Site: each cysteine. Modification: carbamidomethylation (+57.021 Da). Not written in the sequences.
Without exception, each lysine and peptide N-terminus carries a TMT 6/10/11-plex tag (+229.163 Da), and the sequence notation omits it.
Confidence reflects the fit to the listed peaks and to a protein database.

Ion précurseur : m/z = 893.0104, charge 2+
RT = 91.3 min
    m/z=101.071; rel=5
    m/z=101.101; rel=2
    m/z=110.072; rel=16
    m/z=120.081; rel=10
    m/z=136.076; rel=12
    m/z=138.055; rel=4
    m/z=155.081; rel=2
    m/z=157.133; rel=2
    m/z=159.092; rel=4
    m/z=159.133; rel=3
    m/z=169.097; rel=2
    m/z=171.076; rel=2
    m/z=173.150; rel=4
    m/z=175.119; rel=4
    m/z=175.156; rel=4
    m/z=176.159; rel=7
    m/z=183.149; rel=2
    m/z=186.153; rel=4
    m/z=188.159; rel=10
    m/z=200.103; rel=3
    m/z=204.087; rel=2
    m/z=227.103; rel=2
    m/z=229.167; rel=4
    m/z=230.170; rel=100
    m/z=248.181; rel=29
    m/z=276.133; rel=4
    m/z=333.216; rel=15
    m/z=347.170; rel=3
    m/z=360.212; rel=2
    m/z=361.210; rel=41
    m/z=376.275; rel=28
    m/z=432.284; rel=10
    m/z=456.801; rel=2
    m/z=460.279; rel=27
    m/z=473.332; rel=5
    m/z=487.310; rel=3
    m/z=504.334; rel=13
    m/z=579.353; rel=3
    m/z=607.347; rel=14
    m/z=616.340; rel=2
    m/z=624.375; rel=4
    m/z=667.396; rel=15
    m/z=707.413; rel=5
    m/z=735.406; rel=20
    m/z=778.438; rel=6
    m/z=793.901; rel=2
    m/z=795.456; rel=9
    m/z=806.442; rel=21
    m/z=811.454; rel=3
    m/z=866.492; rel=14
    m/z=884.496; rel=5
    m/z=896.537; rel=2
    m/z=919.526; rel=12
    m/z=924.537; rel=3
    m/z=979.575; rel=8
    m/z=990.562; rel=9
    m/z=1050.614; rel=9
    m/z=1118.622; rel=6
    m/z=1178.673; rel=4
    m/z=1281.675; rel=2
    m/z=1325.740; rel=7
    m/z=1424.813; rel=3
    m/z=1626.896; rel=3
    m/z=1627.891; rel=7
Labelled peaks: y1 +K at 376.28, y2 +Q at 504.33, y3 +Y at 667.40, y4 +Q at 795.46, y5 +A at 866.49, y6 +L at 979.58, y7 +A at 1050.61, y8 +Q at 1178.67, y9 +F at 1325.74, y10 +V at 1424.81, b1 +M at 361.21, b2 +V at 460.28, b3 +F at 607.35, b4 +Q at 735.41, b5 +A at 806.44, b6 +L at 919.53, b7 +A at 990.56, b8 +Q at 1118.62, b9 +Y at 1281.68, y2-NH3 at 487.31, a1 at 333.22, a2 at 432.28, a3 at 579.35, a4 at 707.41, p-NH3++ at 884.50, int. QA at 200.10, int. FQ at 276.13, int. FQA at 347.17, imm Q at 101.07, imm F at 120.08, imm Y at 136.08, intact tag at 230.17
Candidate: MVFQALAQYQK [firm]
Precursor error: +0.1 ppm
Backbone bonds with an ion: 10 of 10
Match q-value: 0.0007

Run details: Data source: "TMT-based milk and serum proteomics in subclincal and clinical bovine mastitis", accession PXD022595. This sample is of Bos taurus origin. Experimental condition: material: serum. The proteins underwent trypsin digestion. Instrument of acquisition: Q Exactive.